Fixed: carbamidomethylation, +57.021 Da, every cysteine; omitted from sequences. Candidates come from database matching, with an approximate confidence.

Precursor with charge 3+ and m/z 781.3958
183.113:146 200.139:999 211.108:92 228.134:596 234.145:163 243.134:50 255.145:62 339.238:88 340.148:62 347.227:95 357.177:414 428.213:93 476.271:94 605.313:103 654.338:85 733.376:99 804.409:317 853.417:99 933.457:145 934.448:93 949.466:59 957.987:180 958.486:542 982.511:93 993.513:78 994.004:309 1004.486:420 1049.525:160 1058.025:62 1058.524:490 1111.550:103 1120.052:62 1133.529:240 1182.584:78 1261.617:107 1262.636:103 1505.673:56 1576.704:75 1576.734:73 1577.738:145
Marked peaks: 200.139 = a_2 | 228.134 = b_2 | 1004.486 = y_9 | 357.177 = b_3 | 804.409 = y_7 | 1133.529 = y_10 | 957.987 = y_17++ | 234.145 = y_2 | 933.457 = y_8 | 1261.617 = y_11 | 605.313 = y_5 | 733.376 = y_6 | 347.227 = y_3 | 476.271 = y_4 | 428.213 = b_4 | 211.108 = b_2-NH3 | 339.238 = internal PLK | 993.513 = y_18++ | 1576.734 = y_14 | 340.148 = b_3-NH3 | 1058.025 = y_19++ | 949.466 = y_17-NH3++ | 243.134 = internal LE
Top hit: NLEAPLKAEDKEAEAQEELSK - 99%
Calculated mass: 2341.1649 Da
Precursor mass error: +0.3 ppm
Share of listed intensity explained: 63%
Protein: DUF292-domain-containing protein (SMACR_01828, A0A8S9A2Z4)
Residues: 203-223
Protein's organism: Sordaria macrospora
Neutral mass: 2341.166 Da
Residues the ladder does not order: N1-L2, P5-K7, A8-D10, S20-K21

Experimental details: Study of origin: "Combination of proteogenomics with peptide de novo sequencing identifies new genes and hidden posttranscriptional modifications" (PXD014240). The sample analysed here came from Sordaria macrospora. Sample details: strain: R19027 (wild type); genotype: wild type; genome: PRJNA391581; material: mycelium; time: 7 days; medium: BMM liquid medium; method: trypsin digestion, pH 8. The protein sample was treated with trypsin for digestion.